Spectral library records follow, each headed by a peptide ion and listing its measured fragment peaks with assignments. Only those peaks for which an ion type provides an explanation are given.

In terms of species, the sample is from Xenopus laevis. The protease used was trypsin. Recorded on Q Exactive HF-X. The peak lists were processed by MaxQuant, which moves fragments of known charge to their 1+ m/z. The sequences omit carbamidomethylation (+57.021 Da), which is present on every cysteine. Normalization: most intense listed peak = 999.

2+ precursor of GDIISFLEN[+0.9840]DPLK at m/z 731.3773
120.081; 539 [F immonium] | 129.102; 338 [y1-H2O]
130.086; 242 [y1-NH3] | 286.139; 503 [b3]
357.248; 999 [y3] | 472.276; 420 [y4]
587.304; 179 [y5] | 976.501; 214 [y8]
1063.526; 435 [y9]
Match confidence: 99%

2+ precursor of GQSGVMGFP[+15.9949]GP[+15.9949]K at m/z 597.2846
120.081; 94 [F immonium] | 129.102; 226 [y1-H2O]
147.113; 121 [y1] | 157.097; 44 [internal GV]
169.061; 298 [b2-NH3] | 186.087; 599 [b2]
242.150; 105 [y2-H2O] | 244.129; 71 [internal SGV]
256.093; 70 [b3-NH3] | 260.160; 87 [y2]
273.119; 67 [b3] | 317.182; 75 [y3]
412.221; 139 [y4-H2O] | 430.230; 999 [y4]
577.298; 95 [y5] | 634.318; 238 [y6]
765.360; 623 [y7] | 921.450; 194 [y9]
1008.481; 481 [y10]
Match confidence: 90%

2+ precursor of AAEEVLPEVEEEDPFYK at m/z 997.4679
115.087; 77 [a2] | 120.082; 30 [F immonium]
129.103; 155 [y1-H2O] | 143.082; 94 [b2]
201.088; 65 [internal AE] | 227.103; 46 [internal PE]
229.119; 53 [internal EV] | 259.093; 87 [internal EE]
272.125; 74 [b3] | 310.177; 47 [y2]
330.131; 76 [internal AEE] | 340.149; 55 [internal EEV-H2O]
342.204; 33 [internal EVL] | 358.162; 81 [internal EEV]
373.173; 31 [a4] | 383.156; 29 [b4-H2O]
401.168; 282 [b4] | 429.200; 40 [internal AEEV]
455.214; 102 [internal PEVE] | 472.243; 117 [a5]
500.236; 273 [b5] | 554.300; 529 [y4]
585.325; 33 [a6] | 613.322; 83 [b6]
927.414; 37 [y7] | 1381.620; 999 [y11]
1494.712; 192 [y12]
Match confidence: 99%

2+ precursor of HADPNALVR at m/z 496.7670
110.072; 703 [H immonium] | 175.119; 125 [y1]
181.108; 173 [a2] | 209.103; 345 [b2]
283.140; 26 [internal PNA] | 306.119; 117 [b3-H2O]
324.130; 156 [b3] | 606.264; 14 [b6]
652.379; 22 [y6-NH3] | 669.404; 999 [y6]
719.351; 24 [b7] | 784.431; 200 [y7]
855.468; 230 [y8]
Match confidence: 99%